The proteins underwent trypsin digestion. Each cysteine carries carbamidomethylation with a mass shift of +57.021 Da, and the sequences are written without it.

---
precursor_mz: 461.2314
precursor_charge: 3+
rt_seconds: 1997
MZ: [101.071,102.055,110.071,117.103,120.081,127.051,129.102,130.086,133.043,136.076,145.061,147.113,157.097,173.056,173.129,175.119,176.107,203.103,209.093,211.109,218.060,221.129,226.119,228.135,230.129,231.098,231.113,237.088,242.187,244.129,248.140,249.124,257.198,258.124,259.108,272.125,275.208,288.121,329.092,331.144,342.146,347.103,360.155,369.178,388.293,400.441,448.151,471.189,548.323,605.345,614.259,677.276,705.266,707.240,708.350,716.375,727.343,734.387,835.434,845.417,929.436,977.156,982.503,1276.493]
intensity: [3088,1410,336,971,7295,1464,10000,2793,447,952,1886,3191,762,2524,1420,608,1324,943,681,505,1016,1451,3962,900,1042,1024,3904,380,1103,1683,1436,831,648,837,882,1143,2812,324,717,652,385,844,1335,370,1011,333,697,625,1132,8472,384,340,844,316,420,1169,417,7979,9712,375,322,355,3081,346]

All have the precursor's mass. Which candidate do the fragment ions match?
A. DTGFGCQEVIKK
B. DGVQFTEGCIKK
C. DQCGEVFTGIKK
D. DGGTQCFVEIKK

The peptide is DGVQFTEGCIKK (B).

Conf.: firm, 99%
Explained peaks: 101.071 = immonium Q | 102.055 = immonium E | 120.081 = immonium F | 129.102 = y1-H2O | 130.086 = y1-NH3 | 133.043 = immonium C(cam) | 145.061 = a2 | 147.113 = y1 | 157.097 = internal GV | 173.056 = b2 | 203.103 = internal TE-CO | 218.060 = internal GC | 221.129 = internal FT-CO | 228.135 = internal VQ | 231.098 = internal TE | 231.113 = internal FT-H2O | 242.187 = internal IK | 244.129 = a3 | 249.124 = internal FT | 257.198 = y2-H2O | 272.125 = b3 | 275.208 = y2 | 288.121 = internal TEG | 329.092 = internal EGC-H2O | 331.144 = internal GCI | 347.103 = internal EGC | 388.293 = y3 | 448.151 = internal TEGC | 548.323 = y4 | 605.345 = y5 | 716.375 = y6-H2O | 734.387 = y6 | 835.434 = y7 | 982.503 = y8